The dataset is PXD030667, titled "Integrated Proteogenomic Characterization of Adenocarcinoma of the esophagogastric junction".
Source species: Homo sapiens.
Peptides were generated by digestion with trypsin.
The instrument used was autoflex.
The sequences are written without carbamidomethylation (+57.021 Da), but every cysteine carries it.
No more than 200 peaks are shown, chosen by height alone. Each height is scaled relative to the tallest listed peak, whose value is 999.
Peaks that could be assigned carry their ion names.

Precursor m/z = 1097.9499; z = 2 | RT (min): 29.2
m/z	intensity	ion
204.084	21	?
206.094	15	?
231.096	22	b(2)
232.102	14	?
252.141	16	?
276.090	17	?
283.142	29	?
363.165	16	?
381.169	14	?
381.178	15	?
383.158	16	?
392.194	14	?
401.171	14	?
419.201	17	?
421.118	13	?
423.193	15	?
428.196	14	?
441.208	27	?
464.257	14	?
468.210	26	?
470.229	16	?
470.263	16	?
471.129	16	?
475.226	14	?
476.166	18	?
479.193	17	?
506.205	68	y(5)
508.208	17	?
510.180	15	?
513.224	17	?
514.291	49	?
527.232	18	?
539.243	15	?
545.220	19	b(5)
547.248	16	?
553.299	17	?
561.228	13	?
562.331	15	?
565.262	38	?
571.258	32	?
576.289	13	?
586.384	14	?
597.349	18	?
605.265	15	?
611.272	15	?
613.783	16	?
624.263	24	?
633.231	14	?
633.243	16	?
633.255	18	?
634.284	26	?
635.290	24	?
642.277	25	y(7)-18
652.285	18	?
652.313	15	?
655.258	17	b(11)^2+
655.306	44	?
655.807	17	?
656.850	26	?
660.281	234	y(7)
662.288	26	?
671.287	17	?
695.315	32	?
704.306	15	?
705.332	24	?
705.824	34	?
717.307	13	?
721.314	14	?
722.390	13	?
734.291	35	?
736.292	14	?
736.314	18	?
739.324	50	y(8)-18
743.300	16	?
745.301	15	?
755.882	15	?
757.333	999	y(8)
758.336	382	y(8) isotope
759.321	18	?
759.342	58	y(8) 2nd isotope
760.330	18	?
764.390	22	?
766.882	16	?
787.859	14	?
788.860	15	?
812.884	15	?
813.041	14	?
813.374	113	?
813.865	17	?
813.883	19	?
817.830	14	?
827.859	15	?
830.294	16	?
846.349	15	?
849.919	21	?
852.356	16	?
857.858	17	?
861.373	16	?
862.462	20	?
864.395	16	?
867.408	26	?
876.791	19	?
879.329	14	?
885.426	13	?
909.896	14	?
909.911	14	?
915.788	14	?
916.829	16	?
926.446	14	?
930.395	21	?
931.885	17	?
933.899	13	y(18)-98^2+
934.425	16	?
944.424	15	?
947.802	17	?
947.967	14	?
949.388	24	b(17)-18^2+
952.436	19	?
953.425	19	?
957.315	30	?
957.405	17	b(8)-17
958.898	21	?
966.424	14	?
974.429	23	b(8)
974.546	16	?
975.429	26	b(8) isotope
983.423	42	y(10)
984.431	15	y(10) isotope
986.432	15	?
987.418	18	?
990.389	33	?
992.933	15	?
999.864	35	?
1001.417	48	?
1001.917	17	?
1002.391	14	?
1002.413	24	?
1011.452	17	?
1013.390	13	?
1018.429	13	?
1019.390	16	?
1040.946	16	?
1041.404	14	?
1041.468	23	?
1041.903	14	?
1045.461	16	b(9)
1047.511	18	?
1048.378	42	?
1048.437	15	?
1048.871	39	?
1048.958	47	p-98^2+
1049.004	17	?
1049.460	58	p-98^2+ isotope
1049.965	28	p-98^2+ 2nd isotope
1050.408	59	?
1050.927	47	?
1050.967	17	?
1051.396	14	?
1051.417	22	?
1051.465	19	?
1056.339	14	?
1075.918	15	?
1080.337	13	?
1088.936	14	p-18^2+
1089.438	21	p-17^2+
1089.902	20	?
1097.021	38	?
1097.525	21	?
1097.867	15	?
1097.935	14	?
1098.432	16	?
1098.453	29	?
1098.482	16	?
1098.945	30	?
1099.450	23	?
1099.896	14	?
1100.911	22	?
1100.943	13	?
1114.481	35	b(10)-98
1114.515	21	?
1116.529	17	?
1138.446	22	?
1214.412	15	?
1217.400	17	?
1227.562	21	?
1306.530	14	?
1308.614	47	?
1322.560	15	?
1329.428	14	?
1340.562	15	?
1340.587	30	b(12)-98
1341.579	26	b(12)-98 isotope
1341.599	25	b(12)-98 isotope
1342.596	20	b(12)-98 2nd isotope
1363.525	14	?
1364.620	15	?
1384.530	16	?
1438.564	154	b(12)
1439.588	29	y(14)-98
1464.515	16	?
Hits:
1. TEAQDLCRAS(+79.97)PEPPGPESSS	0.90
Molecular formula: C85H136N25O39PS; Backbone bonds with an ion: 9 of 19; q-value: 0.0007; Neutral mass: 2193.885 Da; Termini: one end was not made by the enzyme; Residues the ladder does not order: T1-E2, A3-D5, L6-R8, P14-G15, P16-S20